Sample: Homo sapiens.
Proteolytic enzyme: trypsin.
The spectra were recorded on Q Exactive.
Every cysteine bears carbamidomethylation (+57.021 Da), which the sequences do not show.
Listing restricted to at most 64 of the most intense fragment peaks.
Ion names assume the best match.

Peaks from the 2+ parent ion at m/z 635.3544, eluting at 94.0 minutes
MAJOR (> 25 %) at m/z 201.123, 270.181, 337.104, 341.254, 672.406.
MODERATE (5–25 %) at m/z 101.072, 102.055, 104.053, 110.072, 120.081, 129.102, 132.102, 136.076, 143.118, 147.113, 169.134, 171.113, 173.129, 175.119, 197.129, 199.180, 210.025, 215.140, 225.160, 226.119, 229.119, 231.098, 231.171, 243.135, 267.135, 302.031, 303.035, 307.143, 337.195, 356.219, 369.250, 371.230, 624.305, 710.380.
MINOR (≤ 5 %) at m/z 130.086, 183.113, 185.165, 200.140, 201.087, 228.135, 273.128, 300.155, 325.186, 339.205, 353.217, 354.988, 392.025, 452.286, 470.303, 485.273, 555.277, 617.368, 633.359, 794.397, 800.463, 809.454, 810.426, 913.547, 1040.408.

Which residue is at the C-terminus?
Residue: leucine or isoleucine (L/I).

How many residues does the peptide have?
A total of 12 residues.

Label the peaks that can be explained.
132.102 → y1 +L
231.171 → y2 +V
171.113 → b2 +AV
270.181 → b3 +V
485.273 → b5 +QS
710.380 → b7 +PQ
809.454 → b8 +V
143.118 → a2
101.072 → Q immonium
102.055 → E immonium

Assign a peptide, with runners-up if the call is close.
AVVQSPQVTEVL
ID confidence: 0.99

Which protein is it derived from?
MAP7 domain-containing protein 1 (MAP7D1, Q3KQU3), residues 830 to 841.

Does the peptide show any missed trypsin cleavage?
No site was missed.